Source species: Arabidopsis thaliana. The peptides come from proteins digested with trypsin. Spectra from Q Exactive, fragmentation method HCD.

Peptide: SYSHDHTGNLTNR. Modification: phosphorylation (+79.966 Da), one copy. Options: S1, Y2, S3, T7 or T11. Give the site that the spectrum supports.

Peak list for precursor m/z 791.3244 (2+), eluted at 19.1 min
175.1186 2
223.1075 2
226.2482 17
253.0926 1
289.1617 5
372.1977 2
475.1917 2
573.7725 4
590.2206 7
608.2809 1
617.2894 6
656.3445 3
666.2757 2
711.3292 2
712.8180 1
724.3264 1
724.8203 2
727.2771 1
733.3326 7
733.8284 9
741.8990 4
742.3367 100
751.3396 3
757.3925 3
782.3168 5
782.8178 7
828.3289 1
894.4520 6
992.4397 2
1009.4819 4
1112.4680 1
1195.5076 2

The signal assigned to b7 at 828.3289 and b10 at 1112.4680 is compatible with T11 and not with T7. b4 at 475.1917, b5 at 590.2206 and y8 at 992.4397 can be explained by T11 but not by S3. On the basis of b5 at 590.2206, y11++ at 666.2757 and y8 at 992.4397, the site that fits is T11, not Y2. Site = T11; peptide = SYSHDHTGNLT(+79.97)NR.

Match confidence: 99%
Ions assigned:
175.1186 y1
289.1617 y2
992.4397 y8
666.2757 y11++
475.1917 b4
590.2206 b5
727.2771 b6
828.3289 b7
1112.4680 b10
372.1977 y3-H3PO4
656.3445 y6-H3PO4
757.3925 y7-H3PO4
894.4520 y8-H3PO4
1009.4819 y9-H3PO4
573.7725 y10-H3PO4++
617.2894 y11-H3PO4++
1195.5076 b11-H3PO4
223.1075 a2
742.3367 precursor-H3PO4++
782.3168 precursor-H2O++
782.8178 precursor-NH3++
253.0926 int(HD)